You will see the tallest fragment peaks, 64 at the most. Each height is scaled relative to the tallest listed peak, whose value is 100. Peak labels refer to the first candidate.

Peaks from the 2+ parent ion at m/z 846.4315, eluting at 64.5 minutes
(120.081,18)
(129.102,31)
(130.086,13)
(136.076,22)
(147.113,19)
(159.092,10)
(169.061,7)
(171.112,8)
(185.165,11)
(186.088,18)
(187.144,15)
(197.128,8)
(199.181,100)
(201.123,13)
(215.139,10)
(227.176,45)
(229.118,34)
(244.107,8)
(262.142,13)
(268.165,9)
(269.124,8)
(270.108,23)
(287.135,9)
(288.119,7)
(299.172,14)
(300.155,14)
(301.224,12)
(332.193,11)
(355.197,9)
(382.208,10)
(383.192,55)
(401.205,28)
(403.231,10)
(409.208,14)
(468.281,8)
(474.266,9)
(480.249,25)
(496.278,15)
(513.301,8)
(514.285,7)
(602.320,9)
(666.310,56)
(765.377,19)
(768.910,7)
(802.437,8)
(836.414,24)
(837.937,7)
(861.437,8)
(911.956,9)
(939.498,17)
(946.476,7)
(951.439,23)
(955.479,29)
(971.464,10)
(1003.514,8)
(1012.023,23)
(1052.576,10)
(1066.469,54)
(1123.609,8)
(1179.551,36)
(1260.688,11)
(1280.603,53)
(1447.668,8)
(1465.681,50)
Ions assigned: [(120.081, "imm(F)"), (129.102, "y1-H2O"), (130.086, "y1-NH3"), (147.113, "y1"), (171.112, "int IG"), (186.088, "int GQ"), (187.144, "int TL-CO"), (197.128, "int TL-H2O"), (199.181, "a2"), (201.123, "int LD-CO"), (215.139, "int TL"), (227.176, "b2"), (229.118, "int LD"), (262.142, "y2"), (269.124, "int GQT-H2O"), (287.135, "int GQT"), (299.172, "int IGQ"), (409.208, "y3"), (480.249, "y4"), (496.278, "b5-NH3"), (513.301, "b5"), (666.310, "y6"), (765.377, "y7"), (836.414, "y8"), (951.439, "y9"), (1066.469, "y10"), (1179.551, "y11"), (1280.603, "y12"), (1447.668, "y14-H2O"), (1465.681, "y14")]
Best candidate: IIGQTLDDAVGEAFDK (tentative, 50%) / ILGQTLDDAVGEAFDK (tentative, 50%)
The sequence fits with Ile and with Leu.
Precursor neutral mass: 1690.848 Da

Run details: The sample was sourced from Maribacter sp. MAR_2009_72. Sample conditions: strain: MAR_2009_72 (DSM 29384); material: cells; medium: HaHa_100V with 0.3 g/L casamino acids; treatment: galactose; dose: 2 g/L; time: harvest at OD600 0.25. The digesting enzyme was trypsin. Fragmentation: HCD; instrument: Q Exactive HF.